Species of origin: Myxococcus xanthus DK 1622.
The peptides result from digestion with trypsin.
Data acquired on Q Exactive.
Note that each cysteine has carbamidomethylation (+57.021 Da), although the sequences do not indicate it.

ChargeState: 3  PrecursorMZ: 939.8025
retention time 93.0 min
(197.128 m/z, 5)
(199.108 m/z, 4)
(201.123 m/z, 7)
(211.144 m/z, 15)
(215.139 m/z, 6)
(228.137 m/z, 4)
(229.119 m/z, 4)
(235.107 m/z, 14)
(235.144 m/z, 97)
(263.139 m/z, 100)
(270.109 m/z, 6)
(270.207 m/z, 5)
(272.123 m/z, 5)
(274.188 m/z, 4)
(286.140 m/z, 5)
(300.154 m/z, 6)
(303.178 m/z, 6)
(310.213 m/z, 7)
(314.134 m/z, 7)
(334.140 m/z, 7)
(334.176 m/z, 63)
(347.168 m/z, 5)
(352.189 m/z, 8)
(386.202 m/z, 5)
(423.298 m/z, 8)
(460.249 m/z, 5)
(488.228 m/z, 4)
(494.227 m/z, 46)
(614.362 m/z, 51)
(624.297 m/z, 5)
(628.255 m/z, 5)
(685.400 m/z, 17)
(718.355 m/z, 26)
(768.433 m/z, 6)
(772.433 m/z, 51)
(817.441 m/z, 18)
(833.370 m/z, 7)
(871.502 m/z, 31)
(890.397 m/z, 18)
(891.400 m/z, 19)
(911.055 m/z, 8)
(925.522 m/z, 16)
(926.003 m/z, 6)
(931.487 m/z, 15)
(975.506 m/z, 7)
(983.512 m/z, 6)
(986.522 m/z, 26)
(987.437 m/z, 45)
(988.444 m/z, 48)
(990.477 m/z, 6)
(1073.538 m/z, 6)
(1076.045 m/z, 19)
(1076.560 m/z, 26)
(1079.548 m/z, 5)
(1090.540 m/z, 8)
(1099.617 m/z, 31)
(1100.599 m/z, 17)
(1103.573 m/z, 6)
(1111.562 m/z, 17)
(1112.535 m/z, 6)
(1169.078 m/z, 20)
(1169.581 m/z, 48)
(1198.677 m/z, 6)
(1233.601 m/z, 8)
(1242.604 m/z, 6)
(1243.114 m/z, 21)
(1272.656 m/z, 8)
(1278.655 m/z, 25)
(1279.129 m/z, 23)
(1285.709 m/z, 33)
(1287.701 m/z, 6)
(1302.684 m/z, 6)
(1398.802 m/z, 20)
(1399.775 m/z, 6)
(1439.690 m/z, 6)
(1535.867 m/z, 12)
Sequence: VYAFDAGEDWGAHLSVLDVSAPATVAR
Estimated confidence: 0.99
Modifications: none
Formula: C127H189N33O40
Calculated monoisotopic mass: 2816.3770 Da
From protein: Lipoprotein (MXAN_2423, Q1D9N0)
Position in protein: 367-393
Taxon: Myxococcus xanthus
Measured neutral mass: 2816.386 Da
Order not fixed by the main ion series: V1-Y2, G7-A12, P22-R27
Marked peaks: {"int LS": 201.12, "int LD": 229.12, "int YA": 235.11, "a2": 235.14, "b2": 263.14, "int AFD": 334.14, "b3": 334.18, "y6": 614.36, "y7": 685.40, "y15²⁺": 768.43, "y8": 772.43, "y9": 871.50, "y10": 986.52, "y21²⁺": 1076.05, "y11": 1099.62, "y22²⁺": 1111.56, "y23²⁺": 1169.08, "y23²⁺ M+1": 1169.58, "y12": 1198.68, "y24-H2O²⁺": 1233.60, "y24²⁺": 1242.60, "y13": 1285.71, "y14": 1398.80, "y15": 1535.87}